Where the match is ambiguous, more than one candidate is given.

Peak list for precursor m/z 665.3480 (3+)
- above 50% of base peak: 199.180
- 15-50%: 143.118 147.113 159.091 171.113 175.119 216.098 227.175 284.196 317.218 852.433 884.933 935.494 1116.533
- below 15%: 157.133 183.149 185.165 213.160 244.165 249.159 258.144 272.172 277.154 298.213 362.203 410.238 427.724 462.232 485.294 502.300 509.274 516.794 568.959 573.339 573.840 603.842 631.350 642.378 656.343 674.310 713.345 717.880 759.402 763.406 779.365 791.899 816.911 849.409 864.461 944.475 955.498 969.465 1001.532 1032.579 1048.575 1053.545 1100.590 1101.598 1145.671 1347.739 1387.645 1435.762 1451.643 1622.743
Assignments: y1 (147.113), y3 (317.218), y6 (642.378), y9 (1032.579), y9++ (516.794), y10 (1145.671), y10++ (573.339), y12 (1347.739), y13++ (717.880), b2 (227.175), b3 (298.213), a2 (199.180)
Proposed peptides:
1) LIADM(+15.99)SSDIFSRPIDVAK (confidence 0.99)
PTMs: oxidation on M5; Cleavages seen: 9 of 17; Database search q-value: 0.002

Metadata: Enzyme: trypsin. The spectra were recorded on Q Exactive HF.